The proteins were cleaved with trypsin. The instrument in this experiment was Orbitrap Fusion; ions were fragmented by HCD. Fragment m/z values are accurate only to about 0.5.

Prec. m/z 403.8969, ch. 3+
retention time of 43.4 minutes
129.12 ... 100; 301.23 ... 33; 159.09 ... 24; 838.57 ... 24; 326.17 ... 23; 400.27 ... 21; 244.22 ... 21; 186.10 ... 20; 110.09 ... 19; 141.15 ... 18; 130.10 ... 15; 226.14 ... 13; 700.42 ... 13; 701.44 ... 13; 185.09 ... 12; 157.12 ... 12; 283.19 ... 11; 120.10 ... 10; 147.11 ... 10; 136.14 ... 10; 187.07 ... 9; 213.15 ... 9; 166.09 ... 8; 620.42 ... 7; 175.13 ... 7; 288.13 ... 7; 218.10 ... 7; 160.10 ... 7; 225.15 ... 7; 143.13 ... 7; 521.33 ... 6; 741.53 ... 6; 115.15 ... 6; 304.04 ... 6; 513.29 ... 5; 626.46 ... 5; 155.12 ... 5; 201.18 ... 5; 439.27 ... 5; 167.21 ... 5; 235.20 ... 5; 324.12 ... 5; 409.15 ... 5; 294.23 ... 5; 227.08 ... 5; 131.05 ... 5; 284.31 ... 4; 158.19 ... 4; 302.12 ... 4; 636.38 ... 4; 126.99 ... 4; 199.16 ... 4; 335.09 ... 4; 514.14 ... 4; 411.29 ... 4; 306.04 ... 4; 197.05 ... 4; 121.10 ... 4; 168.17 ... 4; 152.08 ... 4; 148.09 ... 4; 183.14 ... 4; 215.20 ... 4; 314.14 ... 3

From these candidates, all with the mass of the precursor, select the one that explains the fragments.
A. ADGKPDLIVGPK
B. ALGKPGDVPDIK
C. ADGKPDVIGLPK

Choice A, ADGKPDLIVGPK.

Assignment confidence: high
Fragment matches: y1-H2O 129.12; y1 147.11; a2 159.09; b3-H2O or y2-H2O 226.14; b5^2+ 235.20; y2 244.22; y3-H2O 283.19; y3 301.23; y4 400.27; y5 513.29; y6 626.46; y7 741.53; y8 838.57